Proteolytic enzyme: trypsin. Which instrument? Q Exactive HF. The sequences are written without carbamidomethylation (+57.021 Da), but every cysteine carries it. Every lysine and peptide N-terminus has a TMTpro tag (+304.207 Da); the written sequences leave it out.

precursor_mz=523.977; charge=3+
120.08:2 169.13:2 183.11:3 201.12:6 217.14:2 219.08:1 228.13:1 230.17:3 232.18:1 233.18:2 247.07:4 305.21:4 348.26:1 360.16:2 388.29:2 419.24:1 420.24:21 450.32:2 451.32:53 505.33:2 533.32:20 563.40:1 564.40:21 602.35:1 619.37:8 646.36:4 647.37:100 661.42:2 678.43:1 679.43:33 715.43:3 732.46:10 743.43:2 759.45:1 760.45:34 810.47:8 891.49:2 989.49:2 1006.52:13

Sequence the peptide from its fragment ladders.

With m/z 523.977 and charge 3+, the precursor has a neutral mass of 1568.909 Da.

Reading the y ions from the C-terminus, with water plus a proton (19.018) as the start:
y1 451.32: +432.30 = K(+304.21)
y2 564.40: +113.08 = L/I
y3 679.43: +115.03 = D
y4 810.47: +131.04 = M
End of the y ladder to MH+: 759.45 = an unread stretch

Start at 1.007 (a proton) and follow the b series from the N-terminus:
b1 420.24: +419.23 = D with the terminal +304.21
b2 533.32: +113.08 = L/I
b3 647.37: +114.05 = N
b4 760.45: +113.08 = L/I
b5 891.49: +131.04 = M
b6 1006.52: +115.03 = D
Step from the last b ion to MH+ less water: 545.39 = a gap that fits K(+304.21) + L/I (order open)

Peptide match DLNLMDIK; calc. mass 1568.909 Da. The steps do not tell L from I, so the letters chosen there are not shown by the ladders.

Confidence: 0.99
Explained peaks: internal-MD-CO at 219.08; internal-LN at 228.13; internal-MD at 247.07; tag ion at 305.21; internal-LMD at 360.16; b1 at 420.24; y1 at 451.32; a2 at 505.33; b2 at 533.32; y2 at 564.40; a3 at 619.37; b3 at 647.37; y3-H2O at 661.42; y3 at 679.43; a4 at 732.46; b4-NH3 at 743.43; b4 at 760.45; y4 at 810.47; b5 at 891.49; b6-NH3 at 989.49; b6 at 1006.52